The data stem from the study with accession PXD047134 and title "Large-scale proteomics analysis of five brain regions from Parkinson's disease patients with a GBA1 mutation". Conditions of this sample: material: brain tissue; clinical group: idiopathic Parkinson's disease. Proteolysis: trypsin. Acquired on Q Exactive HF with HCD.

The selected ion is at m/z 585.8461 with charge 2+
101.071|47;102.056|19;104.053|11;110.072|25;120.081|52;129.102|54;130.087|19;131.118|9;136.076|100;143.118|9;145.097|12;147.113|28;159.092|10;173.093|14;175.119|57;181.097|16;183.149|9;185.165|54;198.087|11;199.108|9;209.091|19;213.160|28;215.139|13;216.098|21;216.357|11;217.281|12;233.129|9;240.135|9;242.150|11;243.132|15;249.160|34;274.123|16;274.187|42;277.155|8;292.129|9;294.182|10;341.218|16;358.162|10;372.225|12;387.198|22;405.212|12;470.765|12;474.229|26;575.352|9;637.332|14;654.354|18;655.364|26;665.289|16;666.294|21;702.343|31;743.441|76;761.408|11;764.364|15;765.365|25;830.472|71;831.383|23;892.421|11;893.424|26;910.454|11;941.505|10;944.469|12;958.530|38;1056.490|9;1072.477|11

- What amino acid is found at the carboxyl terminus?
  R = arginine.

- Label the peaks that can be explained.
  y1 +R 175.119; y2 +V 274.187; y5 +TTV 575.352; y7 +PA 743.441; y7++ 372.225; y8 +S 830.472; y9 +Q 958.530; b2 +VL 213.160; b3 +Q 341.218; y9-NH3 941.505; y9-H2O++ 470.765; a2 185.165; immonium Q 101.071

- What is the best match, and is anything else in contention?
  1) VLQSPATTVVR, high
Likely also present: LYQVMETER, charge 2, m/z 584.79; its peaks: b2 277.155; b3 405.212; y5 665.289; b6 764.364; y7 892.421